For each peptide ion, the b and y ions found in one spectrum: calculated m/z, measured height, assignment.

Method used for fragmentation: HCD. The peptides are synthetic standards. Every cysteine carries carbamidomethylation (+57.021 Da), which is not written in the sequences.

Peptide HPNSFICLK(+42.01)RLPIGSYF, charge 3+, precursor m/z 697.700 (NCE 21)
166.086   29 y(1); 235.119   7 b(2); 329.150   29 y(2); 473.203   7 y(4); 648.338   13 b(10) 2+; 683.340   16 y(6); 696.346   5 b(6); 698.376   2 y(11) 2+; 704.880   52 b(11) 2+; 753.406   2 b(12) 2+
796.424   5 y(7); 809.948   65 b(13) 2+; 838.459   28 b(14) 2+; 881.975   100 b(15) 2+; 963.506   76 b(16) 2+; 1122.631   2 y(9); 1235.715   2 y(10)

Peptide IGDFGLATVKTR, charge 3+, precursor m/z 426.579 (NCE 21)
171.113   6 b(2); 286.140   3 b(3); 338.211   2 y(6) 2+; 394.753   2 y(7) 2+; 404.262   2 y(3); 423.264   9 y(8) 2+; 490.230   2 b(5); 496.798   18 y(9) 2+; 503.330   1 y(4); 554.311   28 y(10) 2+
582.822   100 y(11) 2+; 604.378   4 y(5); 675.415   6 y(6); 845.520   2 y(8)

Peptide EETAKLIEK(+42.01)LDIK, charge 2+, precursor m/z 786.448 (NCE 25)
147.113   30 y(1); 259.092   7 b(2); 260.197   97 y(2); 360.140   10 b(3); 375.224   24 y(3); 431.177   9 b(4); 488.308   10 y(4); 559.272   8 b(5); 571.363   9 y(9) 2+; 606.882   19 y(10) 2+
656.853   17 b(11) 2+; 657.406   74 y(11) 2+; 658.413   30 y(5); 672.356   28 b(6); 721.927   28 y(12) 2+; 785.440   35 b(7); 787.456   47 y(6); 900.540   63 y(7); 914.483   21 b(8); 1013.624   78 y(8)
1084.589   8 b(9); 1141.719   18 y(9); 1197.672   11 b(10); 1312.699   100 b(11); 1425.784   28 b(12)